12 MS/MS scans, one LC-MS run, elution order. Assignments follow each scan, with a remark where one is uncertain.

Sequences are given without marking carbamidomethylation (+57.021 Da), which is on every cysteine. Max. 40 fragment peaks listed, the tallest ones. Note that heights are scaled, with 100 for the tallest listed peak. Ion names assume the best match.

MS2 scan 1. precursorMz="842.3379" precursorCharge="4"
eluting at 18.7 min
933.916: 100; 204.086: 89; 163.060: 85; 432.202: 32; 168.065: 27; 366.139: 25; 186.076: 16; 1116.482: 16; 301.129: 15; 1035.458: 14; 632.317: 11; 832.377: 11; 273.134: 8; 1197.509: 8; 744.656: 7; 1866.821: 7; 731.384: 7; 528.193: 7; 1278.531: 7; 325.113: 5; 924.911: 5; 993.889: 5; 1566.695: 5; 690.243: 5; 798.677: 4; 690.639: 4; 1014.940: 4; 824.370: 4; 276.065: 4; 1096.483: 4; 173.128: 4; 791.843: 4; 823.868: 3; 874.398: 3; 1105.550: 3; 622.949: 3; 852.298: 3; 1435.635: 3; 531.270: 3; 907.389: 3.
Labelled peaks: 933.92 -> Y1 2+; 204.09 -> HexNAc oxonium; 432.20 -> y3; 168.07 -> HexNAc-2H2O oxonium; 366.14 -> HexHexNAc oxonium; 186.08 -> HexNAc-H2O oxonium; 1116.48 -> Y3 2+; 301.13 -> b2; 1035.46 -> Y2 2+; 632.32 -> y5; 832.38 -> Y0 2+; 273.13 -> a2; 1197.51 -> Y4 2+; 744.66 -> Y3 3+; 1866.82 -> Y1; 731.38 -> y6; 528.19 -> Hex2HexNAc oxonium; 1278.53 -> Y5 2+; 798.68 -> Y4 3+; 690.64 -> Y2 3+; 622.95 -> Y1 3+; 531.27 -> y4
Peptide candidates:
1. HYTNSSQDVTVPCR with an N-glycan of about 1703 Da, composition not settled [highly likely]

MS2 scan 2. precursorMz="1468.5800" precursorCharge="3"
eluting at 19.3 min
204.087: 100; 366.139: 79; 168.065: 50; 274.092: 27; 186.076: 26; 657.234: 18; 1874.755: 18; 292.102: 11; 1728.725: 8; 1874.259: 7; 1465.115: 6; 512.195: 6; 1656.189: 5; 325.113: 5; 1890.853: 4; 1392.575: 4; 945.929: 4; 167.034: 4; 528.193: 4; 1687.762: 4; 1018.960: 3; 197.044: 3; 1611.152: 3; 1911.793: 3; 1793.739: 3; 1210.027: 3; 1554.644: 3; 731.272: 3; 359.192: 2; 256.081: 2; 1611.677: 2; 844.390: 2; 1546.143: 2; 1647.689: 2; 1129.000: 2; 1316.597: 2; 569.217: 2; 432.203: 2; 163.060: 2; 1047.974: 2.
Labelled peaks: no assignments
Peptide candidates: unidentified

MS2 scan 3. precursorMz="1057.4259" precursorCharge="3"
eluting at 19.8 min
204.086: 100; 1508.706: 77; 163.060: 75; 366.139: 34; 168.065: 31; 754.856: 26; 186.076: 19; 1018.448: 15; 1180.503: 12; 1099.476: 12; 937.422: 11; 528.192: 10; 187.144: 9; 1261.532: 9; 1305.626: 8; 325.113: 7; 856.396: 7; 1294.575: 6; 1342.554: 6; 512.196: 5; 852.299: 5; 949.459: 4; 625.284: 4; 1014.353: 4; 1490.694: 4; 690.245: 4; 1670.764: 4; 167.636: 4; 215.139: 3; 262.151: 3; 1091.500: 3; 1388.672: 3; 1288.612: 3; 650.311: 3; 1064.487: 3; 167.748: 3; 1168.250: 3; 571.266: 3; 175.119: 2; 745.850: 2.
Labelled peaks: 204.09 -> HexNAc oxonium; 1508.71 -> Y1; 366.14 -> HexHexNAc oxonium; 168.07 -> HexNAc-2H2O oxonium; 754.86 -> Y1 2+; 186.08 -> HexNAc-H2O oxonium; 1018.45 -> Y4 2+; 1099.48 -> Y5 2+; 937.42 -> Y3 2+; 528.19 -> Hex2HexNAc oxonium; 187.14 -> a2; 1305.63 -> Y0; 856.40 -> Y2 2+; 625.28 -> Y3 3+; 215.14 -> b2; 262.15 -> y2; 1091.50 -> y10; 571.27 -> Y2 3+; 175.12 -> y1
Peptide candidates:
1. TLTEDEAVNASR plus an N-glycan near 1865 Da; its composition is open [highly likely]

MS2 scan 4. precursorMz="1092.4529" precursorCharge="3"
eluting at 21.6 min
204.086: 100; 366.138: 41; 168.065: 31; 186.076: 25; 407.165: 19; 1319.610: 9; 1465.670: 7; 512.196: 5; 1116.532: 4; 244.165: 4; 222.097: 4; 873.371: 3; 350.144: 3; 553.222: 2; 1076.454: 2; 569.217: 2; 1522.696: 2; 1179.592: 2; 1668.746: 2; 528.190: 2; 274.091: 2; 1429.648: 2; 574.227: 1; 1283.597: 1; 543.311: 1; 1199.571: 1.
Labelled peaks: 204.09 -> HexNAc oxonium; 366.14 -> HexHexNAc oxonium; 168.07 -> HexNAc-2H2O oxonium; 186.08 -> HexNAc-H2O oxonium; 1319.61 -> Y1; 1465.67 -> Y1+Fuc; 512.20 -> HexHexNAcFuc oxonium; 1116.53 -> Y0; 244.17 -> y2; 873.37 -> b8; 1522.70 -> Y2; 1668.75 -> Y2+Fuc; 528.19 -> Hex2HexNAc oxonium; 574.23 -> b5; 543.31 -> y5
Peptide candidates:
1. NECGILADPK with an N-glycan of about 2159 Da, composition not settled [highly likely]

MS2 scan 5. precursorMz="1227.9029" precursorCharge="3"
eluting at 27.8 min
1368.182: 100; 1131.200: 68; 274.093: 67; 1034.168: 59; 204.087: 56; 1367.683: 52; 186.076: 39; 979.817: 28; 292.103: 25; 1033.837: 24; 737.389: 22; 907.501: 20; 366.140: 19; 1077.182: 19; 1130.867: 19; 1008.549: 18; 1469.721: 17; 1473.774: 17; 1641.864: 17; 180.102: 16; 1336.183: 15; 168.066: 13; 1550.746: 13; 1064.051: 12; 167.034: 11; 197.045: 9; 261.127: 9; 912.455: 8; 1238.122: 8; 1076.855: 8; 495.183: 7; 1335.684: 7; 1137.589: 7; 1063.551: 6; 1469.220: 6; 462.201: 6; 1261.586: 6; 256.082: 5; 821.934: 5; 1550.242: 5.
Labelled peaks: no assignments
Peptide candidates: not identified

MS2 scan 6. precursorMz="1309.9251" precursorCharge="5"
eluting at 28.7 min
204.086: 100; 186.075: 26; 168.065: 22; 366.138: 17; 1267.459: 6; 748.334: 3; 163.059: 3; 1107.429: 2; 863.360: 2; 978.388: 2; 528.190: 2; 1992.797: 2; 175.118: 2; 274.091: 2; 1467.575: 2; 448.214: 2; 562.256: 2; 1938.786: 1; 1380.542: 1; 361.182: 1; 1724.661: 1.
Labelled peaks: no assignments
Peptide candidates: unknown

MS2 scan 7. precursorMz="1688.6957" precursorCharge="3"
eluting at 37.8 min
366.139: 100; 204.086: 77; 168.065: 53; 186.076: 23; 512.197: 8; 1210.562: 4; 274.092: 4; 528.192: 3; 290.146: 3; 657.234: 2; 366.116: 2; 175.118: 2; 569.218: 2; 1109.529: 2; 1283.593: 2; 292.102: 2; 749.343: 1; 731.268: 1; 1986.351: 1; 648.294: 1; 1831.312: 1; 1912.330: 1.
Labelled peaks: no assignments
Peptide candidates: unidentified

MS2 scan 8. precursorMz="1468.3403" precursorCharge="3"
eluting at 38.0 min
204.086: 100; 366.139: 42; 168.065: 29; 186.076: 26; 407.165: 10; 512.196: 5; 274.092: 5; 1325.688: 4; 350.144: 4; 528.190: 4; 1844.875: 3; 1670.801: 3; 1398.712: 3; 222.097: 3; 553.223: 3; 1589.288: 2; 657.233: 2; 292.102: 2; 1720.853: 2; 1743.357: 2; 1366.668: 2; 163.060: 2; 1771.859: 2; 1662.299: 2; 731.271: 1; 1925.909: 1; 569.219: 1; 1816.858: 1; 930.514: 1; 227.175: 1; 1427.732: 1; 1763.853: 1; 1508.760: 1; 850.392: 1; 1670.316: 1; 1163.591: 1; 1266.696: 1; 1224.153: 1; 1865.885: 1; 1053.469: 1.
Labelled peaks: no assignments
Peptide candidates: no reliable match

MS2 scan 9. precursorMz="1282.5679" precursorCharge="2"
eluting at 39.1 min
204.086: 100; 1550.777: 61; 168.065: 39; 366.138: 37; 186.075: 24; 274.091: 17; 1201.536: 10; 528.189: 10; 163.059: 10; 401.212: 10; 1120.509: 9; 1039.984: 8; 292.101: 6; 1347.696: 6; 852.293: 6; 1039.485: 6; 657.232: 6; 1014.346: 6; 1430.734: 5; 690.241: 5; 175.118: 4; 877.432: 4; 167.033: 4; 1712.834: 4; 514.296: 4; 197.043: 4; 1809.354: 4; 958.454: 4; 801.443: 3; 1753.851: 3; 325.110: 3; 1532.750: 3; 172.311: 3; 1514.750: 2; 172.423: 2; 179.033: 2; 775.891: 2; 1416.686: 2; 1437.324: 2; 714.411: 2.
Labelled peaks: 204.09 -> HexNAc oxonium; 1550.78 -> Y1; 168.07 -> HexNAc-2H2O oxonium; 366.14 -> HexHexNAc oxonium; 186.08 -> HexNAc-H2O oxonium; 528.19 -> Hex2HexNAc oxonium; 401.21 -> y3; 1120.51 -> Y5 2+; 1039.98 -> Y4 2+ iso1; 1347.70 -> Y0; 1039.49 -> Y4 2+; 175.12 -> y1; 877.43 -> Y2 2+; 514.30 -> y4; 958.45 -> Y3 2+; 801.44 -> y7; 1753.85 -> Y2; 775.89 -> Y1 2+; 714.41 -> y6
Peptide candidates:
1. FVNWSSLLPER, glycosylated (about 1216 Da of glycan, composition uncertain) [highly likely]

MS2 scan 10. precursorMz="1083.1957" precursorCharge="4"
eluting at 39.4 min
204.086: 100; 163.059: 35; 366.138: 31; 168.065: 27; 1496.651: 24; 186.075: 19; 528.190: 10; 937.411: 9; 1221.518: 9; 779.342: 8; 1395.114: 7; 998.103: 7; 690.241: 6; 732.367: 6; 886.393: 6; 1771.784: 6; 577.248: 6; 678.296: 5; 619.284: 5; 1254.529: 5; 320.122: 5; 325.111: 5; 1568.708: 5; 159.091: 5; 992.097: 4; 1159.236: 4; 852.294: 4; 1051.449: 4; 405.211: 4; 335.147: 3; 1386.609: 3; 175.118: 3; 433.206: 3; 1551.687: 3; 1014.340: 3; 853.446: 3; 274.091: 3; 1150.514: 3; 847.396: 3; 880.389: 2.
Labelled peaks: 204.09 -> HexNAc oxonium; 366.14 -> HexHexNAc oxonium; 168.07 -> HexNAc-2H2O oxonium; 1496.65 -> Y1 2+; 186.08 -> HexNAc-H2O oxonium; 528.19 -> Hex2HexNAc oxonium; 937.41 -> y8; 1221.52 -> b10; 779.34 -> y6; 1395.11 -> Y0 2+; 998.10 -> Y1 3+; 732.37 -> b6; 577.25 -> y4; 678.30 -> y5; 619.28 -> b5; 320.12 -> b3; 1568.71 -> y14; 159.09 -> W immonium; 1051.45 -> y9; 405.21 -> a4; 335.15 -> y2; 175.12 -> y1; 433.21 -> b4; 1551.69 -> y14-NH3; 1150.51 -> y10; 847.40 -> b7; 880.39 -> y7
Peptide candidates:
1. FDGLWIDMNEPSSFVNGTTTNQCR carrying about 1541 Da of N-glycan of unsettled composition [highly likely]

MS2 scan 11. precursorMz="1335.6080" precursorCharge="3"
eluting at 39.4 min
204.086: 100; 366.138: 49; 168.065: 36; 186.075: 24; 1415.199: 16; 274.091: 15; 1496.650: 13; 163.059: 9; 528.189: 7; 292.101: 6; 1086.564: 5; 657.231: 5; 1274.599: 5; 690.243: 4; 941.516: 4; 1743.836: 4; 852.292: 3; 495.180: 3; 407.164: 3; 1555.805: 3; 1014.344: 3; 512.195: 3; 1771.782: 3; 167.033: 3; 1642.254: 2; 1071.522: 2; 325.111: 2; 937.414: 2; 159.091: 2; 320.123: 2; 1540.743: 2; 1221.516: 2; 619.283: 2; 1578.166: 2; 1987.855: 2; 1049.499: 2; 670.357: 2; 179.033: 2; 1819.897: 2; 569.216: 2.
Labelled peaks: no assignments
Peptide candidates: none found

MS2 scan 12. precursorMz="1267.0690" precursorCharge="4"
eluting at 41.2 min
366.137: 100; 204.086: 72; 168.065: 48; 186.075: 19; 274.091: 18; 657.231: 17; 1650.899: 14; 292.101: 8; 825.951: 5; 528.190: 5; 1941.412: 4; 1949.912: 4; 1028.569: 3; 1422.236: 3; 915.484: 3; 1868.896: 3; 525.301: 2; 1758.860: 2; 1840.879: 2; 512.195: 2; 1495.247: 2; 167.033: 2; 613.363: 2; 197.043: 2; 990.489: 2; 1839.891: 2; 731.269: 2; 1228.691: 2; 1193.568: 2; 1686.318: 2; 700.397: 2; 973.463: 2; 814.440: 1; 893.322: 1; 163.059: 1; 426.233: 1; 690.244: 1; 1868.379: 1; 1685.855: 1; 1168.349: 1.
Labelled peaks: 366.14 -> HexHexNAc oxonium; 204.09 -> HexNAc oxonium; 168.07 -> HexNAc-2H2O oxonium; 186.08 -> HexNAc-H2O oxonium; 274.09 -> NeuAc-H2O oxonium; 657.23 -> HexHexNAcNeuAc oxonium; 1650.90 -> y15; 292.10 -> NeuAc oxonium; 825.95 -> y15 2+; 528.19 -> Hex2HexNAc oxonium; 1028.57 -> y9; 1422.24 -> Y1 2+; 915.48 -> y8; 525.30 -> int(PITNV); 512.20 -> HexHexNAcFuc oxonium; 1495.25 -> Y1+Fuc 2+; 613.36 -> y5; 990.49 -> b9; 1228.69 -> y11; 700.40 -> y6; 973.46 -> b9-NH3; 814.44 -> y7; 426.23 -> int(PITN)
Peptide candidates:
1. SN(HexNAc5Hex6Fuc1NeuAc1)YTPITNVPPEVTVLTNSPVELR [highly likely]
Backbone bonds with an ion: 7 of 23 | Stretches of unproven order: S1-V9, P10-V13, T14-V15, P20-R24

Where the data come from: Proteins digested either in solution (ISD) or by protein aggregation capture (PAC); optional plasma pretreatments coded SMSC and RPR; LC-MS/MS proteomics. The digesting enzyme was trypsin. Fragmentation by HCD.